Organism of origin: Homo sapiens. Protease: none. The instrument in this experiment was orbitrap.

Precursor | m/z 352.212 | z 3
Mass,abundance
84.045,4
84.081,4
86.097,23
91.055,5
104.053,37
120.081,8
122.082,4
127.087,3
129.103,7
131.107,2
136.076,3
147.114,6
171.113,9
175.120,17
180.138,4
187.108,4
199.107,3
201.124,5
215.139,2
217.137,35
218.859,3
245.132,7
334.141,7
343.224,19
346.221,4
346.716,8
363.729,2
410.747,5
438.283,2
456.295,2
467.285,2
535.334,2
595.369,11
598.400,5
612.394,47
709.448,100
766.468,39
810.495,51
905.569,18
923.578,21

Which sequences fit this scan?
MLTPPIARR
Assignment confidence: high

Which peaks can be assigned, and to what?
709.45  y6
810.50  y7
612.39  y5
104.05  immonium M
217.14  a2
86.10  immonium L/I
923.58  y8
905.57  y8-H2O
175.12  y1
595.37  y5-NH3
171.11  internal TP-CO
346.72  y6-NH3++
245.13  b2
199.11  internal TP
215.14  internal LT
535.33  internal PPIAR
438.28  internal PIAR

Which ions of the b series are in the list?
b2.

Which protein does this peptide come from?
Fanconi anemia group D2 protein (FANCD2, Q9BXW9), residues 979 to 987.